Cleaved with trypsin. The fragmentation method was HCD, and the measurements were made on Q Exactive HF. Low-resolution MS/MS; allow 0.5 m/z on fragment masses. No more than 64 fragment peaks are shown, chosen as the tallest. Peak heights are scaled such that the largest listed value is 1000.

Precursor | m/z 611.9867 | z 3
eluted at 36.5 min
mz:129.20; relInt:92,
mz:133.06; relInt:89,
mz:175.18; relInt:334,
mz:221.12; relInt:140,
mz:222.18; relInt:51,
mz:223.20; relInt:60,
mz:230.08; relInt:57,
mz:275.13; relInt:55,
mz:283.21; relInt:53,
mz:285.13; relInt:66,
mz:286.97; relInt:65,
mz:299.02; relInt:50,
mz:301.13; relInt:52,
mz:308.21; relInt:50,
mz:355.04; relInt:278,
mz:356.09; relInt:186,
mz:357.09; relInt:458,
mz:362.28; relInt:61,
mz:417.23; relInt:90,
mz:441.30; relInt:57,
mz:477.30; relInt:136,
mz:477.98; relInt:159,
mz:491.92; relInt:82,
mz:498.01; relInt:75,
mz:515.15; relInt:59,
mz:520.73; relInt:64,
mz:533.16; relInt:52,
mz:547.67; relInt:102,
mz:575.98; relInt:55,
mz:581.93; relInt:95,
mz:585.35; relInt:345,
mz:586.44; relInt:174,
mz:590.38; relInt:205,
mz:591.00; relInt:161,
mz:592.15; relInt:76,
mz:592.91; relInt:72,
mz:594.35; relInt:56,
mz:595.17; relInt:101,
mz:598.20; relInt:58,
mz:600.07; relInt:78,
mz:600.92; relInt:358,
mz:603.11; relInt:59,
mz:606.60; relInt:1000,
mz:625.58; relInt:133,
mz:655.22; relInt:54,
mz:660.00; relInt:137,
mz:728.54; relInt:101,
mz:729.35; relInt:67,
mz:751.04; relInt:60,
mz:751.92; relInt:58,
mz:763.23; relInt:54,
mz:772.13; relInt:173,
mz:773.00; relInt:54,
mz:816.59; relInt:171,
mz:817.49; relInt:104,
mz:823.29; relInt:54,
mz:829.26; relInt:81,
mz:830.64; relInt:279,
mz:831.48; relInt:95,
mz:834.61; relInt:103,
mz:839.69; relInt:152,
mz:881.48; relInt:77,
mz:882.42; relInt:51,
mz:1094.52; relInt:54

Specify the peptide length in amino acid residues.
Its length is 15 residues.

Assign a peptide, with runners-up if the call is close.
C(cam)NSHRPELVRPALER
Confidence: confident, 99%

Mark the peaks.
175.18  y1
417.23  y3
585.35  y5
477.30  y8^2+
590.38  y10^2+
491.92  y12^3+
275.13  b2
655.22  b5
881.48  b7
441.30  b7^2+
498.01  b8^2+
547.67  b9^2+
625.58  b10^2+
830.64  b14^2+
133.06  a1
586.44  y5 isotope
882.42  b7 isotope

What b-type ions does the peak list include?
b2, b5, b7, b8, b9, b10 and b14.

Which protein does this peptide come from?
Aldo-keto reductase family 1 member C1 (AKR1C1, Q04828), residues 87 to 101.

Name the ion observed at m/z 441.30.
The ion b7^2+ gives the peak at m/z 441.30; it corresponds to the first 7 residues (CNSHRPE), charge 2+.

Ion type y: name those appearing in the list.
y1, y3, y5, y8, y10 and y12.